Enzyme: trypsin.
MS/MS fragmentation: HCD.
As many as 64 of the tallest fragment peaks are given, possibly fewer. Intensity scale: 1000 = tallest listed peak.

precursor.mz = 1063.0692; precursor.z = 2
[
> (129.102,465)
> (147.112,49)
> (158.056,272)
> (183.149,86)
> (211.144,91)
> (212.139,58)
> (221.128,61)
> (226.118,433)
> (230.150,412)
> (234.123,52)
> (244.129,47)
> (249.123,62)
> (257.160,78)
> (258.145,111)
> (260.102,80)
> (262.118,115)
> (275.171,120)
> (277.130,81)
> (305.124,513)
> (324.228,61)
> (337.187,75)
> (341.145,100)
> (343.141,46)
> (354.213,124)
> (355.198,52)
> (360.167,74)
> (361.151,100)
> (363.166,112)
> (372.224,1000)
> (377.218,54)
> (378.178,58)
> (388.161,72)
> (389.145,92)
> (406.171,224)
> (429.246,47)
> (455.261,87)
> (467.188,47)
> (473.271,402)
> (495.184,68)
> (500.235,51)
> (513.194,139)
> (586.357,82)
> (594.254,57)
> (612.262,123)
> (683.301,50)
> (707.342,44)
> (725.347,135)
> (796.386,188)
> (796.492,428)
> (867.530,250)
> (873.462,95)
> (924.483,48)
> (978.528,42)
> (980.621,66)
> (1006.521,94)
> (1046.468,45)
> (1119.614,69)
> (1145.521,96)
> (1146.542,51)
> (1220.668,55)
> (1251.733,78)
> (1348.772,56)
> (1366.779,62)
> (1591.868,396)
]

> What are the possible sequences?
[Carbamyl]-NFTKPQDGDVIAPLITPQK (confidence 99%)

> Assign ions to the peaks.
147.112: y(1)
275.171: y(2)
372.224: y(3)
473.271: y(4)
586.357: y(5)
796.492: y(7)
867.530: y(8)
980.621: y(9)
1251.733: y(12)
1591.868: y(15)
158.056: b(1)
305.124: b(2)
406.171: b(3)
1145.521: b(10)
129.102: y(1)-H2O
257.160: y(2)-H2O
258.145: y(2)-NH3
354.213: y(3)-H2O
355.198: y(3)-NH3
455.261: y(4)-H2O
388.161: b(3)-H2O
389.145: b(3)-NH3
277.130: a(2)
378.178: a(3)
183.149: internal PL-CO
211.144: internal PL
212.139: internal TK-H2O
221.128: internal FT-CO
226.118: internal PQ
230.150: internal TK
249.123: internal FT
324.228: internal PLI
341.145: internal PQD
377.218: internal FTK
513.194: internal PQDGD
612.262: internal PQDGDV

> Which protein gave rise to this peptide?
Deoxynucleoside triphosphate triphosphohydrolase SAMHD1 (SAMHD1, Q9Y3Z3), residues 577 to 595.